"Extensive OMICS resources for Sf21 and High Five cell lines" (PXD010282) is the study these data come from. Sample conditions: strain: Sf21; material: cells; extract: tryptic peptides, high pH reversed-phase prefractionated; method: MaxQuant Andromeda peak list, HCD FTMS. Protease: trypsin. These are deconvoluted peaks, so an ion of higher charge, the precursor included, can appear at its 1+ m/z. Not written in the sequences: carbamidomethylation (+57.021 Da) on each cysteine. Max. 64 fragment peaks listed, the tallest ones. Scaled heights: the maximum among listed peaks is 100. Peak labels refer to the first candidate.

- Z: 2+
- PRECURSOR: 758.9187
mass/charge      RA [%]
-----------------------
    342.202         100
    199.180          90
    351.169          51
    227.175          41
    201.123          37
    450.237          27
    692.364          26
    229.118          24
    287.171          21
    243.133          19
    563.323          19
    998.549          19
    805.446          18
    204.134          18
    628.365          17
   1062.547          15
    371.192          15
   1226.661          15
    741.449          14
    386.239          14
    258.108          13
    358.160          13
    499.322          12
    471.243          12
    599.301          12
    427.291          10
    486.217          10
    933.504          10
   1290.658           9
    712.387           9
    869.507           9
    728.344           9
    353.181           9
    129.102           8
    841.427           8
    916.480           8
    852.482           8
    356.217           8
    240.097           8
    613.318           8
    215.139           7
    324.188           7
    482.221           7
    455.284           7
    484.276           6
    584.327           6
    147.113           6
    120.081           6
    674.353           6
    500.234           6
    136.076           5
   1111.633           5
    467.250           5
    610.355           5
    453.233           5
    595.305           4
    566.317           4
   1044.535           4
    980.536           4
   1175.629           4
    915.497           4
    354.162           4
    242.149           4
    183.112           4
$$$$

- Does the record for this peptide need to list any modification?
  Affirmative: oxidation on M11.

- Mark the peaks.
  - 147.113: y1 +K
- 204.134: y2 +G
- 351.169: y3 +M[+15.9949]
- 450.237: y4 +V
- 563.323: y5 +L
- 692.364: y6 +E
- 805.446: y7 +I
- 933.504: y8 +Q
- 1062.547: y9 +E
- 1175.629: y10 +I
- 1290.658: y11 +D
- 227.175: b2 +IL
- 342.202: b3 +D
- 455.284: b4 +I
- 584.327: b5 +E
- 712.387: b6 +Q
- 129.102: y1-H2O
- 287.171: y3-CH4SO
- 386.239: y4-CH4SO
- 499.322: y5-CH4SO
- 628.365: y6-CH4SO
- 674.353: y6-H2O
- 741.449: y7-CH4SO
- 869.507: y8-CH4SO
- 915.497: y8-H2O
- 916.480: y8-NH3
- 998.549: y9-CH4SO
- 1044.535: y9-H2O
- 1111.633: y10-CH4SO
- 1226.661: y11-CH4SO
- 324.188: b3-H2O
- 566.317: b5-H2O
- 199.180: a2
- 427.291: a4
- 201.123: LD-CO internal
- 215.139: IE-CO internal
- 229.118: LD internal
- 240.097: EQ-H2O internal
- 242.149: QI internal
- 243.133: IE internal
- 258.108: EQ internal
- 353.181: IEQ-H2O internal
- 356.217: IEL internal
- 358.160: DIE internal
- 371.192: IEQ internal
- 471.243: LDIE internal
- 484.276: IEQI internal
- 486.217: DIEQ internal
- 500.234: EQIE internal

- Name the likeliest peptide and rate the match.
  ILDIEQIELVM[+15.9949]GK (high, 99%)